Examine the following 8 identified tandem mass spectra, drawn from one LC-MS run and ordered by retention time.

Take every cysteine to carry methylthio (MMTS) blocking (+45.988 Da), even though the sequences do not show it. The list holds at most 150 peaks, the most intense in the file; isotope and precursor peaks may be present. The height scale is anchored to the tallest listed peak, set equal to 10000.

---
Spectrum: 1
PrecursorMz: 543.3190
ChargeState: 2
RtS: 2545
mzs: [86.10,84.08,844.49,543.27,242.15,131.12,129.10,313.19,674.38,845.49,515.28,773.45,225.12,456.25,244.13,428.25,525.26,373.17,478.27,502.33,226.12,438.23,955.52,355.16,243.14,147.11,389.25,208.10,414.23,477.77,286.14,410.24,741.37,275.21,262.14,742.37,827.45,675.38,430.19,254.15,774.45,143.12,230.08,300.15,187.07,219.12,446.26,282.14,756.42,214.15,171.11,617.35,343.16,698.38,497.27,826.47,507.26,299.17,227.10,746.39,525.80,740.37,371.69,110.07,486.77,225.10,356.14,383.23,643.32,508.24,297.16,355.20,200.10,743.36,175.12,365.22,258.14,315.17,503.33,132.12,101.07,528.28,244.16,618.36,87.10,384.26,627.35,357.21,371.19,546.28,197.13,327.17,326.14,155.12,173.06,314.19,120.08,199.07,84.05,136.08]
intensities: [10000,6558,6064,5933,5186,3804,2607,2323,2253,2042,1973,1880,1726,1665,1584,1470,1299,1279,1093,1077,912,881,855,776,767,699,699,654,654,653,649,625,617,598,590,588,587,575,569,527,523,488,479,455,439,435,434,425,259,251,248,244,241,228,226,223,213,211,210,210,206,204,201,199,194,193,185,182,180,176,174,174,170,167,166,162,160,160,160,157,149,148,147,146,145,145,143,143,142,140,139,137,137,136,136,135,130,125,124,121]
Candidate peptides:
1. LQAVGDLNKK | 99%
Fragment matches: imm Q-NH3 84.05; imm K-NH3 84.08; imm L/I 86.10; imm L/I isotope 87.10; imm Q 101.07; y1-H2O 129.10; int. AV-CO 143.12; y1 147.11; int. AV 171.11; int. GD 173.06; int. QA 200.10; a2 214.15; b2-NH3 225.12; b2 242.15; int. NK 243.14; y2 275.21; int. GDL 286.14; int. QAV 299.17; b3 313.19; b3 isotope 314.19; int. DLN 343.16; y3 389.25; y8-NH3 2+ 414.23; y9-H2O 2+ 477.77; y9-NH3 2+ 478.27; y9 2+ 486.77; y4 502.33; y4 isotope 503.33; y5 617.35; y6 674.38; y6 isotope 675.38; y7-NH3 756.42; y7 773.45; y7 isotope 774.45; y8-H2O 826.47; y8-NH3 827.45; y8 844.49; y8 isotope 845.49; y9-NH3 955.52

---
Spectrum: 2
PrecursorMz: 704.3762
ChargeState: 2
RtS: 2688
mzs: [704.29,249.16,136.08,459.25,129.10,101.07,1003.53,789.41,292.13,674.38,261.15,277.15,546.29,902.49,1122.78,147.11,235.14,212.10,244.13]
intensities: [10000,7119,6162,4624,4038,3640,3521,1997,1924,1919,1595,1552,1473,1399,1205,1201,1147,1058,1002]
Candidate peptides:
1. LYQTLDKSPTNK | 99%
Fragment matches: imm Q 101.07; y1-H2O 129.10; imm Y 136.08; y1 147.11; y2-NH3 244.13; a2 249.16; y2 261.15; b2 277.15; int. YQ 292.13; y4 459.25; y5 546.29; y6 674.38; y7 789.41; y8 902.49; y9 1003.53

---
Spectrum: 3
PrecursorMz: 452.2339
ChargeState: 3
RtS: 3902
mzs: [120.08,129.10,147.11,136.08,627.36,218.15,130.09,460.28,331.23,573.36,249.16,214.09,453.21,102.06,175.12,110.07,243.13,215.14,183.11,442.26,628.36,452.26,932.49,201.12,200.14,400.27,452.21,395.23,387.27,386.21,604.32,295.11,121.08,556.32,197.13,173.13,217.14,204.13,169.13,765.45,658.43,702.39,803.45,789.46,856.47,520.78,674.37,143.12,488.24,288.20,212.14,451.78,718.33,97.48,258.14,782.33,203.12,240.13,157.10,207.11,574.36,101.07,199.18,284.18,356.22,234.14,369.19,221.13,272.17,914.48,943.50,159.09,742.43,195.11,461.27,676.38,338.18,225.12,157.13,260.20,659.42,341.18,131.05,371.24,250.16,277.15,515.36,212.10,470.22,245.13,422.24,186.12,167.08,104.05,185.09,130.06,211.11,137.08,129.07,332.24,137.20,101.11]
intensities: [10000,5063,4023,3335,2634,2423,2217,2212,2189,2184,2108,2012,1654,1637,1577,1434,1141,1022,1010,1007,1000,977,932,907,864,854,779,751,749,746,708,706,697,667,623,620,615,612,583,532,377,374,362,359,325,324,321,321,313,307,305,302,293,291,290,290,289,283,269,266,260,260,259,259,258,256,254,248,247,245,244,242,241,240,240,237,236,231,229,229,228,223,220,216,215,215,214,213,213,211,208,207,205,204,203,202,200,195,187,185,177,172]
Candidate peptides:
1. FM(ox)KETELELAK | 99%
Fragment matches: imm K 101.11; imm E 102.06; imm M 104.05; imm F 120.08; imm F isotope 121.08; y1-H2O 129.10; y1-NH3 130.09; y1 147.11; y2-H2O 200.14; y2-NH3 201.12; b3 2+ 212.10; int. EL-CO 215.14; y2 218.15; int. EL-H2O 225.12; int. KE-H2O 240.13; int. EL 243.13; int. KE 258.14; b2 295.11; y3 331.23; y3 isotope 332.24; int. LEL 356.22; y4-H2O 442.26; y4 460.28; y5 573.36; y5 isotope 574.36; y10 2+ 604.32; y6 702.39; b6 782.33; y7 803.45; y8-H2O 914.48; y8 932.49

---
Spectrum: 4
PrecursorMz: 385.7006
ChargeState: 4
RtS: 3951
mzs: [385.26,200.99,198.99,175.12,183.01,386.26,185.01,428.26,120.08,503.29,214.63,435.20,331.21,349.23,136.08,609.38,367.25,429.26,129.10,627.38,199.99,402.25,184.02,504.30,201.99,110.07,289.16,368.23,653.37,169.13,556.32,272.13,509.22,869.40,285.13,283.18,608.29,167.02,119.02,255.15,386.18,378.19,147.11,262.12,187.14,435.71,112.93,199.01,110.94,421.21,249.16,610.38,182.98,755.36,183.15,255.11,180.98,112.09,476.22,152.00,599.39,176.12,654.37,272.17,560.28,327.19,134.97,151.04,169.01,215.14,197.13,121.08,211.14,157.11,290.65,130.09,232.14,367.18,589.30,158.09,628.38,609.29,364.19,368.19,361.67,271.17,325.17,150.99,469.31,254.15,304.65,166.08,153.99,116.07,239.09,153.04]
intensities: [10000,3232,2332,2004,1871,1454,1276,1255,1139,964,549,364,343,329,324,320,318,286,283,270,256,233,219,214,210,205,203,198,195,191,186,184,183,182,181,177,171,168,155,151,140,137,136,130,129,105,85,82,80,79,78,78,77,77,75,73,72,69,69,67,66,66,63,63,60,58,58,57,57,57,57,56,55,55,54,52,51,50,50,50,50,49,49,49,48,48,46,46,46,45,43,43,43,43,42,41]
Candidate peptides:
1. FHSHVFNPATINR | 99%
Fragment matches: imm H 110.07; imm R-NH3 112.09; imm F 120.08; imm F isotope 121.08; y1-H2O 157.11; y1-NH3 158.09; y1 175.12; y1 isotope 176.12; y2-NH3 272.13; b2 285.13; y2 289.16; b5 2+ 304.65; y6-H2O 2+ 327.19; b6 2+ 378.19; y3 402.25; b7 2+ 435.20; y4 503.29; y4 isotope 504.30; b4 509.22; y5-H2O 556.32; b5 608.29; y6-H2O 653.37; y6-H2O isotope 654.37; b6 755.36; b7 869.40

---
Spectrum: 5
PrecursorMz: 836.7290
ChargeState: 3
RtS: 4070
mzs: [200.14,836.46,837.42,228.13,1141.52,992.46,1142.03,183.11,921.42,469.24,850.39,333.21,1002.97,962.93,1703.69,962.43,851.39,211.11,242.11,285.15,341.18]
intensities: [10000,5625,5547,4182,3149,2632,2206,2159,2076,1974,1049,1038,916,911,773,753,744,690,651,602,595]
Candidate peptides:
1. NLGTTVSVEDEENKAASNSNDSVK | 90%
Fragment matches: a2 200.14; b2-NH3 211.11; b2 228.13; b3 285.15; y3 333.21; b5-H2O 469.24; y8 850.39; y8 isotope 851.39; y9 921.42; y10 992.46

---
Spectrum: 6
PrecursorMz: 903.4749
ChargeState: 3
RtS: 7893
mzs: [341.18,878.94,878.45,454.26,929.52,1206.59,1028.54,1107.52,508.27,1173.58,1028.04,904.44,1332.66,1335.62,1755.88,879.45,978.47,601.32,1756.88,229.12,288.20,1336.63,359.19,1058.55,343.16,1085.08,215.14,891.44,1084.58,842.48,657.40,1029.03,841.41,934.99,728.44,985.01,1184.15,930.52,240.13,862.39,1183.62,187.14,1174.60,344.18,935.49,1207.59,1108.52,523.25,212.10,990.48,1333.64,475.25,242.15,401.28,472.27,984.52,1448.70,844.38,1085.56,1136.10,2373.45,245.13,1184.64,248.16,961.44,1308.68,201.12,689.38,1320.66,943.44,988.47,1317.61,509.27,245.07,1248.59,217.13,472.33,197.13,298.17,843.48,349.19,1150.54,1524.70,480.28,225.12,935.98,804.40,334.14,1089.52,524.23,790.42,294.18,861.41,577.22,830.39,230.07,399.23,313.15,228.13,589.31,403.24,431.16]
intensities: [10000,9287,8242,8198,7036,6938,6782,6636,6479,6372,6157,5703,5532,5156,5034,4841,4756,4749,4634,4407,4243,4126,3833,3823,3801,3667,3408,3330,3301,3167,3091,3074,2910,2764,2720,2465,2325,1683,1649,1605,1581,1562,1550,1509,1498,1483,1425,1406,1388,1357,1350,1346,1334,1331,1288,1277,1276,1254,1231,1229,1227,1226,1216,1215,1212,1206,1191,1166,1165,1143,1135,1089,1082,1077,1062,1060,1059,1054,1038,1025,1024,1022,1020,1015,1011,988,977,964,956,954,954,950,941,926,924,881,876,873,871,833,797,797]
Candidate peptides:
1. LDNPTLSVLPHDFLRPQQEPYTK | 90%
Fragment matches: a2 201.12; b2 229.12; y2 248.16; int. NPT 313.15; b3 343.16; int. PTLS 399.23; y4 508.27; y4 isotope 509.27; b5-H2O 523.25; b5-NH3 524.23; y14 2+ 878.45; y14 2+ isotope 878.94; y14 2+ 2nd isotope 879.45; y15 2+ 934.99; y15 2+ isotope 935.49; y15 2+ 2nd isotope 935.98; y16 2+ 984.52; y8 990.48; y17 2+ 1028.04; y17 2+ isotope 1028.54; y17 2+ 2nd isotope 1029.03; y18 2+ 1084.58; y18 2+ isotope 1085.08; y20 2+ 1183.62; y14 1755.88; y14 isotope 1756.88

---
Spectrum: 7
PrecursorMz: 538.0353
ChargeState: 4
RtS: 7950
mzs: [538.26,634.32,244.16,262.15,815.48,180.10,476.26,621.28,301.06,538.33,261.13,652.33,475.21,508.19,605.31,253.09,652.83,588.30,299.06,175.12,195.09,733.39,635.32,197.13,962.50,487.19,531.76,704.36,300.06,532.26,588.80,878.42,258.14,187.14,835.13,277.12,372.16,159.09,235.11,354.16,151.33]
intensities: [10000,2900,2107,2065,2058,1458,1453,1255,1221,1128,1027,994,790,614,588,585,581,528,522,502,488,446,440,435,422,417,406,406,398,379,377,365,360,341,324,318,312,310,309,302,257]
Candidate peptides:
1. HGPSFAQSHILQIVGFGEPK | 90%
Fragment matches: b2 195.09; y2 244.16; b7-H2O 2+ 354.16; b9 2+ 475.21; b10 2+ 531.76; b10 2+ isotope 532.26; b11 2+ 588.30; b11 2+ isotope 588.80; y6 634.32; y6 isotope 635.32; b12 2+ 652.33; b12 2+ isotope 652.83; y7 733.39

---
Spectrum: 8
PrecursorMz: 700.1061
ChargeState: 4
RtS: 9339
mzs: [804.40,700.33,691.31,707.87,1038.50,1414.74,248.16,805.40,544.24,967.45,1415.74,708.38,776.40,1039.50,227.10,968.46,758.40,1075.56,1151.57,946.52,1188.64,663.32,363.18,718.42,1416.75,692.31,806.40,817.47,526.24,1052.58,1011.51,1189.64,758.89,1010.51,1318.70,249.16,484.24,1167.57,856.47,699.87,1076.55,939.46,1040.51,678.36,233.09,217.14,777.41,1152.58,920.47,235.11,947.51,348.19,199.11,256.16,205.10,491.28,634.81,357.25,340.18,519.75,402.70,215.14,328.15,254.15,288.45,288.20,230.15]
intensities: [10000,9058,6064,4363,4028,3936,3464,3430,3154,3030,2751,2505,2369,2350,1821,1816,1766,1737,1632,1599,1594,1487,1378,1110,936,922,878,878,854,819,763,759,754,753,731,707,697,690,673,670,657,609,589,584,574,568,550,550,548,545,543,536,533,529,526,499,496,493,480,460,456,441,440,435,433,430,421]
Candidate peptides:
1. RGDQSFLYALMTPELEEVNLKDTK | 99%
Fragment matches: int. TP 199.11; int. MT-CO 205.10; int. PE 227.10; y2-H2O 230.15; int. MT 233.09; int. SF 235.11; y2 248.16; int. TPE 328.15; int. PEL 340.18; int. SFL 348.19; y3 363.18; b7 2+ 402.70; b8 2+ 484.24; y4 491.28; b9 2+ 519.75; b5-H2O 526.24; b5 544.24; a6 663.32; b6 691.31; b6 isotope 692.31; y12 2+ 707.87; y12 2+ isotope 708.38; y6 718.42; y13 2+ 758.40; a7 776.40; a7 isotope 777.41; b7 804.40; b7 isotope 805.40; b7 2nd isotope 806.40; y7 817.47; a8 939.46; y8 946.52; y8 isotope 947.51; b8 967.45; b8 isotope 968.46; b9 1038.50; b18 2+ 1040.51; y9 1075.56; b10 1151.57; b10 isotope 1152.58; y10 1188.64; y10 isotope 1189.64; y12 1414.74; y12 isotope 1415.74; y12 2nd isotope 1416.75

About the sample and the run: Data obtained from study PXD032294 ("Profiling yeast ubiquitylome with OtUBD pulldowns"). Organism(s): Saccharomyces cerevisiae. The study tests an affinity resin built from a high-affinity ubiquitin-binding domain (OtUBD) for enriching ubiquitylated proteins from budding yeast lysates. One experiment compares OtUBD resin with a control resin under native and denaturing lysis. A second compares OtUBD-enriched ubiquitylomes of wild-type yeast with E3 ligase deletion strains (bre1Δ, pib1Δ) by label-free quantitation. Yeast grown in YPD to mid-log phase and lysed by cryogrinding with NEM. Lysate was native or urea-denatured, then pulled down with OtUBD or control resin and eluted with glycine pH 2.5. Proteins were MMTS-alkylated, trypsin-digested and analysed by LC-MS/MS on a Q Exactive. Conditions of this sample: material: whole cell lysate, affinity pulldown eluate; medium: YPD; time: mid-exponential phase. The protein sample was treated with trypsin for digestion. Instrument | Q Exactive.